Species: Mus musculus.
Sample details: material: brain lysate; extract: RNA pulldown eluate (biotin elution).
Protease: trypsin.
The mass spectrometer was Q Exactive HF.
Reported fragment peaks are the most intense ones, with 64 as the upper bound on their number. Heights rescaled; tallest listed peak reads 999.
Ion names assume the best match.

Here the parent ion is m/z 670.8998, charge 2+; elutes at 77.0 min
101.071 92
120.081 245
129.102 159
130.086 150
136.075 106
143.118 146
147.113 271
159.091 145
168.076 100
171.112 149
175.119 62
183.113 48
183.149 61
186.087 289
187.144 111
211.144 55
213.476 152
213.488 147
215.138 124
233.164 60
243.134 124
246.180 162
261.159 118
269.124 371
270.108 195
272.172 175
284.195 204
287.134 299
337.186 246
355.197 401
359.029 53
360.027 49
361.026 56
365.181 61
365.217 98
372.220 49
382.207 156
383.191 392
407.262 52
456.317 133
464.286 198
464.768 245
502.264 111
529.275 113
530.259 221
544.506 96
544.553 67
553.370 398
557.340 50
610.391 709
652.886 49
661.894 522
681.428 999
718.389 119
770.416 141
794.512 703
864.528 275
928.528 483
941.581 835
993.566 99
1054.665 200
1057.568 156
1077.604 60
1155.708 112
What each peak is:
* 147.11 = y1
* 246.18 = y2
* 456.32 = y4
* 553.37 = y5
* 610.39 = y6
* 681.43 = y7
* 794.51 = y8
* 941.58 = y9
* 1054.67 = y10
* 1155.71 = y11
* 186.09 = b2
* 287.13 = b3
* 129.10 = y1-H2O
* 130.09 = y1-NH3
* 168.08 = b2-H2O
* 269.12 = b3-H2O
* 270.11 = b3-NH3
* 382.21 = b4-H2O
* 383.19 = b4-NH3
* 529.28 = b5-H2O
* 530.26 = b5-NH3
* 770.42 = b8-H2O
* 1077.60 = b11-H2O
* 101.07 = a1
* 661.89 = parent-H2O^2+
* 183.15 = PL-CO internal
* 187.14 = TI-CO internal
* 211.14 = PL internal
* 215.14 = TI internal
* 233.16 = IF-CO internal
* 261.16 = IF internal
* 365.22 = GPPL internal
* 407.26 = PPLV internal
* 120.08 = immonium F
Possible identities:
1) QGTIFLAGPPLVK	secure, 99%
Mods: none
Formula: C64H105N15O16
Matched intensity: 67%
Backbone bonds with an ion: 10 of 12
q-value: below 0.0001
Species: Mus musculus
Measured neutral mass: 1339.785 Da
Residues whose order the peaks leave open: Q1-G2, P10-L11